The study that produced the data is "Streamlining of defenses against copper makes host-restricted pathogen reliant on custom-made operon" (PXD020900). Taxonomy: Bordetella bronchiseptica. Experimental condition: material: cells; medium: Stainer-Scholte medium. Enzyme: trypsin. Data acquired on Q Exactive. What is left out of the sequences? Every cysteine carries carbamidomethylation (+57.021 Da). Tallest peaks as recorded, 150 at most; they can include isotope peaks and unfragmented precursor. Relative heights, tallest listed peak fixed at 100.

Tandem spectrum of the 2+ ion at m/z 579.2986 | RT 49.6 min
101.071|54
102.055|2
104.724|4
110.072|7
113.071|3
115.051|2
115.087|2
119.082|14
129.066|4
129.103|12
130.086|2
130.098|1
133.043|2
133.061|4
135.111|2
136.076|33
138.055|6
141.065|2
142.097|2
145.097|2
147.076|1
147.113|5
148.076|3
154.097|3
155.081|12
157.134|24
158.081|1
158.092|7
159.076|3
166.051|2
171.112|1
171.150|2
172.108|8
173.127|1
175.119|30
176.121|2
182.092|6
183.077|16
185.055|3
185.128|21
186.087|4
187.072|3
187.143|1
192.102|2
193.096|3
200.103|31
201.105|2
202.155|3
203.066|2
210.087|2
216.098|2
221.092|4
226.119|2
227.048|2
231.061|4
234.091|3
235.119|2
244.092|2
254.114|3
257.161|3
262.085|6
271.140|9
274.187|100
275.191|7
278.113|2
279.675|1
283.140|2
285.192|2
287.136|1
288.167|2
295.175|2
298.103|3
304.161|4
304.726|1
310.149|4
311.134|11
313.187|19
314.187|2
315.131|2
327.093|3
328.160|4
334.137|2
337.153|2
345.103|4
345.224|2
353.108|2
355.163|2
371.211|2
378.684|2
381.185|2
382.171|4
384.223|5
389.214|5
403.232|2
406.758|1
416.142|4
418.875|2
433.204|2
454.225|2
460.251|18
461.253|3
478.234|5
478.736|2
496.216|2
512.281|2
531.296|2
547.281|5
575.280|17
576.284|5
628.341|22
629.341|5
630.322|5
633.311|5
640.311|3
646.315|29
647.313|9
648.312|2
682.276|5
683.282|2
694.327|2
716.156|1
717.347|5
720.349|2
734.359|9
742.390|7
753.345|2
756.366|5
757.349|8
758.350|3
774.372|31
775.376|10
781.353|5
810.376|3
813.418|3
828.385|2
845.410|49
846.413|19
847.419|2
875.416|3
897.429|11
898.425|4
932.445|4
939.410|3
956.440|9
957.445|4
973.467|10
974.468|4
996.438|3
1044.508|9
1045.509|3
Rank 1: IAQAQADADVR (prob. 99%)
Mods: none
Molecular formula: C47H80N16O18
Theoretical neutral mass: 1156.5836 Da
Error: -0.9 ppm
Intensity explained: 60%
Bonds covered: 10 of 10
Protein match: FCD domain protein (L490_4309, A0ABR4RID4)
Species: Bordetella bronchiseptica
Precursor neutral mass: 1156.583 Da
Interpreted peaks: 175.119 y(1) +R, 274.187 y(2) +V, 389.214 y(3) +D, 460.251 y(4) +A, 575.280 y(5) +D, 646.315 y(6) +A, 774.372 y(7) +Q, 845.410 y(8) +A, 973.467 y(9) +Q, 1044.508 y(10) +A, 185.128 b(2) +IA, 313.187 b(3) +Q, 384.223 b(4) +A, 512.281 b(5) +Q, 158.092 y(1)-17, 257.161 y(2)-17, 756.366 y(7)-18, 757.349 y(7)-17, 378.684 y(7)-18^2, 828.385 y(8)-17, 956.440 y(9)-17, 478.234 y(9)-18^2, 295.175 b(3)-18, 157.134 a(2), 285.192 a(3), 159.076 internal AD-28, 172.108 internal AQ-28, 187.072 internal AD, 200.103 internal AQ, 271.140 internal AQA, 315.131 internal QAD, 328.160 internal QAQ, 101.071 Q immonium, 176.121 y(1)+i, 201.105 internal AQ+i, 275.191 y(2)+i, 314.187 b(3)+i, 461.253 y(4)+i, 478.736 y(9)-18^2+i, 576.284 y(5)+i, 647.313 y(6)+i, 648.312 y(6)+2i, 758.350 y(7)-17+i, 775.376 y(7)+i, 846.413 y(8)+i, 847.419 y(8)+2i, 957.445 y(9)-17+i, 974.468 y(9)+i, 1045.509 y(10)+i
Probably co-isolated: YGGTSM(+15.99)GSVER, 2+, precursor 580.26. Ions: 221.092 b(2), 278.113 b(3), 304.161 y(2), 403.232 y(3), 547.281 y(5), 781.353 y(7), 996.438 y(10)